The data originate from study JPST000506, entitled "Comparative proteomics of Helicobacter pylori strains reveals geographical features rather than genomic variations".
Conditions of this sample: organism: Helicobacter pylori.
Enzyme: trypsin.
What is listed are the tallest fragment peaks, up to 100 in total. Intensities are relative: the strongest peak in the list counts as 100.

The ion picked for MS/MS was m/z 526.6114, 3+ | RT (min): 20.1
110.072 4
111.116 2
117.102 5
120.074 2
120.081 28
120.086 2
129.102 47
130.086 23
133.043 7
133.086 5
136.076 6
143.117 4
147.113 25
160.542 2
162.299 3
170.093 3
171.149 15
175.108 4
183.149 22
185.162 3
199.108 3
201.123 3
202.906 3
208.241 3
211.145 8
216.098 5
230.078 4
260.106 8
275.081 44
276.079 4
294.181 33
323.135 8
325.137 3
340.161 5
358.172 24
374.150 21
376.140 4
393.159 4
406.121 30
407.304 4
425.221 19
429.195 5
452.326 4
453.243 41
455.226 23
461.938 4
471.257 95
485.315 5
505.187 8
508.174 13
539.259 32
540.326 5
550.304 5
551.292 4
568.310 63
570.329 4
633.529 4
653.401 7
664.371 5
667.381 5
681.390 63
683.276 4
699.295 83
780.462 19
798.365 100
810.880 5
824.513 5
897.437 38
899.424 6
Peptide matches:
1. DNKLPIVVC[+57.0215]NMFK	0.99
Modifications: carbamidomethylation on C9
Molecular formula: C70H116N18O19S2
Backbone bonds with an ion: 10 of 12
Protein match: Uridylate kinase (pyrH, P56106)
Residues: 209-221
Residues the ladder does not order: D1-N2, C9-N10
Ions assigned: immonium F (120.081), y1-H2O (129.102), y1-NH3 (130.086), immonium C(cam) (133.043), y1 (147.113), internal LP-CO (183.149), internal LP (211.145), b2 (230.078), internal VC[+57.0215] (260.106), internal C[+57.0215]N (275.081), y2 (294.181), b3-H2O (340.161), b3 (358.172), internal VC[+57.0215]N (374.150), internal NMF (393.159), internal C[+57.0215]NM (406.121), y3 (425.221), internal KLPI (452.326), b4-H2O (453.243), b4 (471.257), internal VC[+57.0215]NM (505.187), b5-H2O (550.304), b5 (568.310), a6 (653.401), b6-NH3 (664.371), b6 (681.390), y5 (699.295), b7 (780.462), y6 (798.365), y7 (897.437)